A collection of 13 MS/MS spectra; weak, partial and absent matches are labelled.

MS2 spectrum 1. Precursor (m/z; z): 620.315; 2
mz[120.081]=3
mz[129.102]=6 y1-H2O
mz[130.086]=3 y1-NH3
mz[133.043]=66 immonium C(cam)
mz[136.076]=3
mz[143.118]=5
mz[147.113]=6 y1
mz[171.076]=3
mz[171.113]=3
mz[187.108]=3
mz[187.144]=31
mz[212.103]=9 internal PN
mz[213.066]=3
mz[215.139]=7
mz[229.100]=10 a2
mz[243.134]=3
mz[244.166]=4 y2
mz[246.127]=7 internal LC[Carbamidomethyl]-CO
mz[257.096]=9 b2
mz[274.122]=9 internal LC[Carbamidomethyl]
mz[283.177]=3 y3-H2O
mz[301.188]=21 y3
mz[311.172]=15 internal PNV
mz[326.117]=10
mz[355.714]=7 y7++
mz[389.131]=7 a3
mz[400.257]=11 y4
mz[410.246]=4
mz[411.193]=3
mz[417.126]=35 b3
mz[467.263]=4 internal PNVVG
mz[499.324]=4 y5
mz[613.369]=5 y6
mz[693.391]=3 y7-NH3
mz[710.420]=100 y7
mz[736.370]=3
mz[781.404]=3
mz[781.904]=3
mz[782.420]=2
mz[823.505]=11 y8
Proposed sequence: C[Pyro-carbamidomethyl]LC[Carbamidomethyl]LPNVVGPK, favoured, 75%

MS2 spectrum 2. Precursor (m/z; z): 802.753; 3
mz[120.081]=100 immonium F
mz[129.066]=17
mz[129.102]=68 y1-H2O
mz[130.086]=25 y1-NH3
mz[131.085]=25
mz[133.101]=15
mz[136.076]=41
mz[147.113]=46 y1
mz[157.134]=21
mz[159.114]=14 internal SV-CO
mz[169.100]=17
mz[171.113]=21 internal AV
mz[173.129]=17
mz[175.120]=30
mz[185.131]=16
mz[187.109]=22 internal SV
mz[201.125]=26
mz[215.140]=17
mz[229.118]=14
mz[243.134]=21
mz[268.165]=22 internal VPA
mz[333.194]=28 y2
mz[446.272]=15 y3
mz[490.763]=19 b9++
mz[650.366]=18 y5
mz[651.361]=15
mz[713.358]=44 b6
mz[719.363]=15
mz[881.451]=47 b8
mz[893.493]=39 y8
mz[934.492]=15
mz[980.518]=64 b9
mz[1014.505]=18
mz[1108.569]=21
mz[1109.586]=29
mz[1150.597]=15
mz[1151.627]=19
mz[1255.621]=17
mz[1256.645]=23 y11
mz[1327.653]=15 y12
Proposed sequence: KENNQVPAVVAFSQ[Deamidated]GSVGFLWK, uncertain, 60%

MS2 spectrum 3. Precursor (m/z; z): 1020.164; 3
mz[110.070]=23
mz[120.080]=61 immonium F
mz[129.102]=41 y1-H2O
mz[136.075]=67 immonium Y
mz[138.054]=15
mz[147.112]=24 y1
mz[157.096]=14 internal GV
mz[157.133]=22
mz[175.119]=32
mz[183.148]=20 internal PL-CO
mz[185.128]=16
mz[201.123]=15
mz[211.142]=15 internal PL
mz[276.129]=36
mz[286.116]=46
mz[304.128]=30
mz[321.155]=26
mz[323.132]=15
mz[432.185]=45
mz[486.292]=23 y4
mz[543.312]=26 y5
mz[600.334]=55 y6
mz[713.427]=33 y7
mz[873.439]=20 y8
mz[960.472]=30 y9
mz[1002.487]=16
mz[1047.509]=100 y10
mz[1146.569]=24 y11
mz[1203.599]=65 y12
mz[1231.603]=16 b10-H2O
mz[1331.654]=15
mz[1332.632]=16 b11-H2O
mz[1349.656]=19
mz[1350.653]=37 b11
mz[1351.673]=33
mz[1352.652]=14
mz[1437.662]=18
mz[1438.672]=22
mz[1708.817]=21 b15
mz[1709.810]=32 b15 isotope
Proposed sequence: [Carbamyl]-NFQLDSKPLYTPSSSFGVSSC[Carbamidomethyl]LGGPLEK, outside chance, 25%; NFQLDSK[Carbamyl]PLYTPSSSFGVSSC[Carbamidomethyl]LGGPLEK, outside chance, 5%
The site of the modification is ambiguous.

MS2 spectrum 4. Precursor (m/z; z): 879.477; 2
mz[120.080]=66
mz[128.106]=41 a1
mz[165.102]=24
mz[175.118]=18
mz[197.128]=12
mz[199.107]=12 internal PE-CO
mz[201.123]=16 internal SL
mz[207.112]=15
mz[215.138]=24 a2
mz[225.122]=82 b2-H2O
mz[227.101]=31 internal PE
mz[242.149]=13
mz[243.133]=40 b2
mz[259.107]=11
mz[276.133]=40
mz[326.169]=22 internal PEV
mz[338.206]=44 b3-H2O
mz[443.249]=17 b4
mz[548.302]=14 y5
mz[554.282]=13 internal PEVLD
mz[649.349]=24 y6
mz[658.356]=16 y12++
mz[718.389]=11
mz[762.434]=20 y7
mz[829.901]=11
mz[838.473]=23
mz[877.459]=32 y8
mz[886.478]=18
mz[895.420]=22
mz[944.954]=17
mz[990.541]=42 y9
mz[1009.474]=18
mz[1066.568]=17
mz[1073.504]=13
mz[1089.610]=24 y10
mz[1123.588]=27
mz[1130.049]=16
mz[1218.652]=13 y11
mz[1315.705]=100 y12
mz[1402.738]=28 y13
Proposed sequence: [Acetyl]-LSLSPEVLDLTSNSLK, probable, 85%
Monoisotopic mass: 1756.9458 Da | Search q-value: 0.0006

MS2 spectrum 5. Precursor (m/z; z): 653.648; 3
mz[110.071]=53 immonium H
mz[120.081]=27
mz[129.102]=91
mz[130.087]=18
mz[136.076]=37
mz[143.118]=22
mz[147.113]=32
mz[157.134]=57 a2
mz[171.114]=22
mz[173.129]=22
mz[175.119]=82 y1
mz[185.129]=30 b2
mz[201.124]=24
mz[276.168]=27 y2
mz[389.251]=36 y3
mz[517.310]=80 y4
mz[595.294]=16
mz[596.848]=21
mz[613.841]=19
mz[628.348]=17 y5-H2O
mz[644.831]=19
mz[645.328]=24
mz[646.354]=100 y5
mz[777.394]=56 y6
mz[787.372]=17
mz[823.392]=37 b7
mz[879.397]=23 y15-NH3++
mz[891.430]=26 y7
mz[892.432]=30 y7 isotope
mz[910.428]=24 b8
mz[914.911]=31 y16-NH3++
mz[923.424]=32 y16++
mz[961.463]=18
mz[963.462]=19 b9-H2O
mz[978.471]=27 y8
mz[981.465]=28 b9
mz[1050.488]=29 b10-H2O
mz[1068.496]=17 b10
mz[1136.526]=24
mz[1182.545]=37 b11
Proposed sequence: LAESH[Carbamidomethyl]VESASNMEQLTR, favoured, 65%

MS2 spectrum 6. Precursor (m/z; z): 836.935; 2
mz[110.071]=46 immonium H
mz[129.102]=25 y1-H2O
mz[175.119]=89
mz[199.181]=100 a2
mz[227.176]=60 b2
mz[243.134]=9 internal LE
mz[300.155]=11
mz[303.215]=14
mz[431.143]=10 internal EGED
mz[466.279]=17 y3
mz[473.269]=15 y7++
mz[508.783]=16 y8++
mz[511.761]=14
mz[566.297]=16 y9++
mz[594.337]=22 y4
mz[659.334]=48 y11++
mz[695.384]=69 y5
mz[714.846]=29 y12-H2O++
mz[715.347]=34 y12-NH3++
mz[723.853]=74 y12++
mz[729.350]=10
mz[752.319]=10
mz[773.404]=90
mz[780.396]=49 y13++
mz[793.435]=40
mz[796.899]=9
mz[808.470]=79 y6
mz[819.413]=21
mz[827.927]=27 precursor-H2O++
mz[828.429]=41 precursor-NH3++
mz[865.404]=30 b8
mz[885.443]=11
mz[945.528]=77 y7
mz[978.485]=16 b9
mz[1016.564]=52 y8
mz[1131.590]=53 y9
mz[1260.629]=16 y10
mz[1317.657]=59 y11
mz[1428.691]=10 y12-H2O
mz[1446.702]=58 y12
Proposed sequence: LLEGEDAHLTQYK[Formyl]K, probable, 90%
Monoisotopic mass: 1671.8468 Da | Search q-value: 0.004

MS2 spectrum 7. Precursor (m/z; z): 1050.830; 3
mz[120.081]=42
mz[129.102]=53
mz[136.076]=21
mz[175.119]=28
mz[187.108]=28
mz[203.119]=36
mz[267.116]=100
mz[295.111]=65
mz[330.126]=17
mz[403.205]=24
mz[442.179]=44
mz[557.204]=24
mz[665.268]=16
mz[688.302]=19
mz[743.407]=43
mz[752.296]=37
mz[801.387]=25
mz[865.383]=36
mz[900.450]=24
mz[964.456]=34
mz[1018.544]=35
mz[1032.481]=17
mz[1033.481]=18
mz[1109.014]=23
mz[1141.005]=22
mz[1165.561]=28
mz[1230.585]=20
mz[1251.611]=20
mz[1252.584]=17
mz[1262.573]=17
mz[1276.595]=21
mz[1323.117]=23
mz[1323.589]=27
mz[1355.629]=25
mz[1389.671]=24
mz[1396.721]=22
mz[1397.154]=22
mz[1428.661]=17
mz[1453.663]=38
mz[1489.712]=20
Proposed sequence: unassigned

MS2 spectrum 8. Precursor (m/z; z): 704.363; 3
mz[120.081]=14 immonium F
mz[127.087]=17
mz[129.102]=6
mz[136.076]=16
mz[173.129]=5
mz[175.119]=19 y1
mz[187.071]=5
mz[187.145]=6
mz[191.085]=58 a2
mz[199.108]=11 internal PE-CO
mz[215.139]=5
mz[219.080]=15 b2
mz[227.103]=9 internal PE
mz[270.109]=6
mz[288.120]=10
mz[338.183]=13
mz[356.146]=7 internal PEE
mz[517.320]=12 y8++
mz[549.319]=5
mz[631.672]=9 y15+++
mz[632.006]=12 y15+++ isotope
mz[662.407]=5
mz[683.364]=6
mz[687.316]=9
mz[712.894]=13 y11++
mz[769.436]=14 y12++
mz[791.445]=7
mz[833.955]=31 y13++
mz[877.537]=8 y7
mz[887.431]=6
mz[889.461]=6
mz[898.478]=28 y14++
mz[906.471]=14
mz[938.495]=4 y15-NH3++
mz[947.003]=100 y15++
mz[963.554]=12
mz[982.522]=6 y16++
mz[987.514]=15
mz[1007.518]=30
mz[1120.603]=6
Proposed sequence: M[Oxidation]APEEIIM[Dioxidation]DRPFLFVVR, probable, 85%
Monoisotopic mass: 2110.0591 Da | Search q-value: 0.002

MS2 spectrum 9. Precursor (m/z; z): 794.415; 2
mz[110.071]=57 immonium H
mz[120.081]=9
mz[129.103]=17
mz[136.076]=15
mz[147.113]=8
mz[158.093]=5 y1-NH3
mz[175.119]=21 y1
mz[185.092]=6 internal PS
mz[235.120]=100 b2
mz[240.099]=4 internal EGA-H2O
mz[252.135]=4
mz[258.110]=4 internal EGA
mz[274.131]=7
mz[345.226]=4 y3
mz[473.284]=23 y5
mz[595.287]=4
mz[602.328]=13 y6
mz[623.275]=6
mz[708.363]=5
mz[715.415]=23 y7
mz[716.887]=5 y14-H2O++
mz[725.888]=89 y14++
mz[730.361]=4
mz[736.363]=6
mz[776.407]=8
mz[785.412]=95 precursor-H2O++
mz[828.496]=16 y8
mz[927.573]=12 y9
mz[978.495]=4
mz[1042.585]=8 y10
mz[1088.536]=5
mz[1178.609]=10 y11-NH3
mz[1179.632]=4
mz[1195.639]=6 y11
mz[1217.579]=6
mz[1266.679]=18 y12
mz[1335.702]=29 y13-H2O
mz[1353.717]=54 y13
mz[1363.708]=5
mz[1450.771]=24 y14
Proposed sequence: HPSAH[Oxidation]DVILEGAGLR, favoured, 75%

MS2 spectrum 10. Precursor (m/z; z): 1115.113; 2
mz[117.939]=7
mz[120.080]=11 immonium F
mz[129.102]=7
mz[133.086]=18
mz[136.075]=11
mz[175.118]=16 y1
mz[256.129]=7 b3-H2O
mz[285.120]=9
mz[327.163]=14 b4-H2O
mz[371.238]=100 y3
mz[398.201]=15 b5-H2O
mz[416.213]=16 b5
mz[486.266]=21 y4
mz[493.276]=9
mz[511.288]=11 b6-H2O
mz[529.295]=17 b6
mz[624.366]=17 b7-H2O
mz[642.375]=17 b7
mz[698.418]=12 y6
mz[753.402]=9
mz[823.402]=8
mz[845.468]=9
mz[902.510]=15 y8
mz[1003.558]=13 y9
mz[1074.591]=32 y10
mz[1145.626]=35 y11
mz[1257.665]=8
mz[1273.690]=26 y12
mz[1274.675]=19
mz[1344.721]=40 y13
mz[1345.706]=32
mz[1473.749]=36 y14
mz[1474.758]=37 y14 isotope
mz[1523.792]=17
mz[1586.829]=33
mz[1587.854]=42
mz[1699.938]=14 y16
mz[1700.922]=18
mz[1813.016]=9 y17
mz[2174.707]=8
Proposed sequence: ATTAALLLEAQAATGFLVDPVR at M+1, uncertain, 50%; ATTAALLLEAQ[Deamidated]AATGFLVDPVR, outside chance, 35%
The 1 Da shift has two readings: isotope or deamidation.

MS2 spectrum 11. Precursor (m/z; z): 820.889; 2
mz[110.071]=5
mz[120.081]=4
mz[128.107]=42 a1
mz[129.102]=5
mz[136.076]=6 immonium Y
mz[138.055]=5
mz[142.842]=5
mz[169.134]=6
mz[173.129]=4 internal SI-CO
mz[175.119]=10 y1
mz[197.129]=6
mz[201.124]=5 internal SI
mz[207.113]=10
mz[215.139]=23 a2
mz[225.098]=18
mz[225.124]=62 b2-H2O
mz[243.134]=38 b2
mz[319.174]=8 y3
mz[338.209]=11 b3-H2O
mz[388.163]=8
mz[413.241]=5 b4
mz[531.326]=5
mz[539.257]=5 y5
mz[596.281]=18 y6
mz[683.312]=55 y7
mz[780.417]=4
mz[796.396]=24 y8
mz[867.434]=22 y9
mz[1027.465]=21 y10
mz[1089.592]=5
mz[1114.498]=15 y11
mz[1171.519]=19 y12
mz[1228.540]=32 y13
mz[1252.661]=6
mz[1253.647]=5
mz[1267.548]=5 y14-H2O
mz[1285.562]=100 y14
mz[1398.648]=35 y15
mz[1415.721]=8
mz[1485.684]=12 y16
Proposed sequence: [Acetyl]-ISIGGGSC[Carbamidomethyl]AISGGYGSR, probable, 85%
Monoisotopic mass: 1639.7624 Da | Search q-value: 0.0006

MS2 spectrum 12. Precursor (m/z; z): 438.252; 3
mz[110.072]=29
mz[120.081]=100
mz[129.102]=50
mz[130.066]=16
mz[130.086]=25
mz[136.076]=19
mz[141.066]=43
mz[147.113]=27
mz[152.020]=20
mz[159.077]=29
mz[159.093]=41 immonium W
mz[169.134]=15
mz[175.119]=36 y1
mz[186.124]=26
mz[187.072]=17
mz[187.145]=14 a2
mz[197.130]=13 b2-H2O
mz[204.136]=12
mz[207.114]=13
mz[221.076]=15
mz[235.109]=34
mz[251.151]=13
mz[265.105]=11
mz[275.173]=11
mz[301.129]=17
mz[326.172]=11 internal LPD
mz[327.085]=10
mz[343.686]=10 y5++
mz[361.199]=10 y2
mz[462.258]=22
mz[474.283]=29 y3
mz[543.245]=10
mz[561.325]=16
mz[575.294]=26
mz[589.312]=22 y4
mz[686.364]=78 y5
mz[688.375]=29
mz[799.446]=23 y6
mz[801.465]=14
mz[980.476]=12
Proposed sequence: LTNK[Carbamidomethyl]LPDLWR, uncertain, 55%; [Carbamidomethyl]-LTNKLPDLWR, outside chance, 15%
The site of the modification is ambiguous.

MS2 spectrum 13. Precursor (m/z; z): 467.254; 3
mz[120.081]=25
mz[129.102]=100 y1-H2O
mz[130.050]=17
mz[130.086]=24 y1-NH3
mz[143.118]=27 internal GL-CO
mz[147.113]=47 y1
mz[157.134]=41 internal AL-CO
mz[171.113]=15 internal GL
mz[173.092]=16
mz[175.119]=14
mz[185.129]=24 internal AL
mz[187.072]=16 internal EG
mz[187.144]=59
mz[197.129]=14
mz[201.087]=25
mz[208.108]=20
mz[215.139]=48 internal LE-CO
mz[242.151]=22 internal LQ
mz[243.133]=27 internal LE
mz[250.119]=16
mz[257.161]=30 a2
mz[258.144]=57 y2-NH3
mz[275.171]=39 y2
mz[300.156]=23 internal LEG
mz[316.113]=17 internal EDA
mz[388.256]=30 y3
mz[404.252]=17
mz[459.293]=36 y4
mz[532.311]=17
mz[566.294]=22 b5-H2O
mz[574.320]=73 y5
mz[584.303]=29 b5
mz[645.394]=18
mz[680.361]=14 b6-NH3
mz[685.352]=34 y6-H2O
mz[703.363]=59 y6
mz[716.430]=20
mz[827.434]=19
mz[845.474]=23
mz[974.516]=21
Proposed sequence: [Acetyl]-NKLEGLEDALQK, probable, 85%
Monoisotopic mass: 1398.7355 Da | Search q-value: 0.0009

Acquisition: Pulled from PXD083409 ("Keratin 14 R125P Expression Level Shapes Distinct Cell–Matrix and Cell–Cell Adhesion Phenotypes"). Sample from Homo sapiens. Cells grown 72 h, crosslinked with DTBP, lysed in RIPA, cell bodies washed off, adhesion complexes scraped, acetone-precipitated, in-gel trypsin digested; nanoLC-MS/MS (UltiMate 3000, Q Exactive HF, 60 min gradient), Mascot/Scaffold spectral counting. Cleaved with trypsin. What were the spectra measured on? Q Exactive HF.